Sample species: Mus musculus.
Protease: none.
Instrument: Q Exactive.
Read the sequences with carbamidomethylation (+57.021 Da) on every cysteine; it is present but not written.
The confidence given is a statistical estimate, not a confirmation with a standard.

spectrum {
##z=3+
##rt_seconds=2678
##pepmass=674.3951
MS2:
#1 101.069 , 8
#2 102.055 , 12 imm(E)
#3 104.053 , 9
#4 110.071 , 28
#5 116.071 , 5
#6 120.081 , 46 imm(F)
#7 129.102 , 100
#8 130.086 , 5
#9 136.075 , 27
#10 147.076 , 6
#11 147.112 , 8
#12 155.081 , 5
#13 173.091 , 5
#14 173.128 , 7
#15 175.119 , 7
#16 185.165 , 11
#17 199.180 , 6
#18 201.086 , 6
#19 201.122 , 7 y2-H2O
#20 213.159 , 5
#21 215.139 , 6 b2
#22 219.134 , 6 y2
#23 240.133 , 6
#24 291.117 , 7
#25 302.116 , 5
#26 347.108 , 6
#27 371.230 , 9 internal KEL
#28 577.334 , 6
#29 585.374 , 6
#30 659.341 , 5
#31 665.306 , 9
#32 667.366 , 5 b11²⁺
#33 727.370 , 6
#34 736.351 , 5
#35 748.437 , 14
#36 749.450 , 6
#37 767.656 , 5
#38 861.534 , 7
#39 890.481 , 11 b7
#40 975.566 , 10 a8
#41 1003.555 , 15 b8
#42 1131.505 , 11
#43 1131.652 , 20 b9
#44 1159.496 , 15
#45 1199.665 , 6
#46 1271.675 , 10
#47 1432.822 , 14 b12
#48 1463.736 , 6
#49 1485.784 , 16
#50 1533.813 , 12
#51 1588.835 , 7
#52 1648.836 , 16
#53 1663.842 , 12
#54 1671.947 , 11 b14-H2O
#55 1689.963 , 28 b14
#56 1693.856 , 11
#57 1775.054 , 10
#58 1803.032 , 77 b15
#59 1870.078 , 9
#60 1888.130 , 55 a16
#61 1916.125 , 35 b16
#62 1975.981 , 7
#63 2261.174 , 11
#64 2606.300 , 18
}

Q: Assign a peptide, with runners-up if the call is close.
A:
1) LTERKDFIKTTVKELIS: 0.99

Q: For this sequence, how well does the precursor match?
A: The m/z should be 674.3929 in theory, so the error is +3.3 ppm.